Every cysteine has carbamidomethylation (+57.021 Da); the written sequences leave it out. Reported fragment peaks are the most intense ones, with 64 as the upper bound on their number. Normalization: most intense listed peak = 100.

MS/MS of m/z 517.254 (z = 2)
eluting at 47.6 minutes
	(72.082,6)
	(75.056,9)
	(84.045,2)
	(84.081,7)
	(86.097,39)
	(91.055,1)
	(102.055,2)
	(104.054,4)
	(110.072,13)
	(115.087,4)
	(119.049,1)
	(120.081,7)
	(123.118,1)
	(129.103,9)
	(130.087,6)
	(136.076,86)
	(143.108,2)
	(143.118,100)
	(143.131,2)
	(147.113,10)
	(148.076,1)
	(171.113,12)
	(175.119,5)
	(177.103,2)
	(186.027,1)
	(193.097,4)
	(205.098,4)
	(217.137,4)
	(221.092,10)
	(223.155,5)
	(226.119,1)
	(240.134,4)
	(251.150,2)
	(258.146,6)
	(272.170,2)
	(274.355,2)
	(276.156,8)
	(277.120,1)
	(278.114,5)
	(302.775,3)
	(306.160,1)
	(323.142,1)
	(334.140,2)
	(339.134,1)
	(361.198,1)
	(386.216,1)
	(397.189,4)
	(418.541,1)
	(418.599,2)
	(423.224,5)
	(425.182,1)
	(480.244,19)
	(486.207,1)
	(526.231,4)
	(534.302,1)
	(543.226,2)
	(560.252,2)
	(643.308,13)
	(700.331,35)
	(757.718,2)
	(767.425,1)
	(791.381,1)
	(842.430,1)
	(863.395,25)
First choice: GIYGYGFEK
How sure: confident
Mods: none | Calculated mass: 1032.4916 Da | Matched intensity: 80% | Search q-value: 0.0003 | Neutral mass: 1032.493 Da | Order taken from the database: G1-I2
Annotated peaks:
* 84.045 = imm E-H2O
* 84.081 = imm K-NH3
* 86.097 = imm L/I
* 102.055 = imm E
* 120.081 = imm F
* 129.103 = y1-H2O
* 130.087 = y1-NH3
* 136.076 = imm Y
* 143.118 = a2
* 147.113 = y1
* 171.113 = b2
* 177.103 = internal GF-CO
* 193.097 = internal YG-CO
* 205.098 = internal GF
* 221.092 = internal YG
* 258.146 = y2-H2O
* 276.156 = y2
* 277.120 = internal FE
* 278.114 = internal GYG
* 334.140 = internal GFE
* 423.224 = y3
* 425.182 = internal GYGF
* 480.244 = y4
* 643.308 = y5
* 700.331 = y6
* 863.395 = y7

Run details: The sample was prepared from Drosophila melanogaster. Sample conditions: material: flight muscle. Enzyme: trypsin. Run on Q Exactive HF, fragmented with HCD.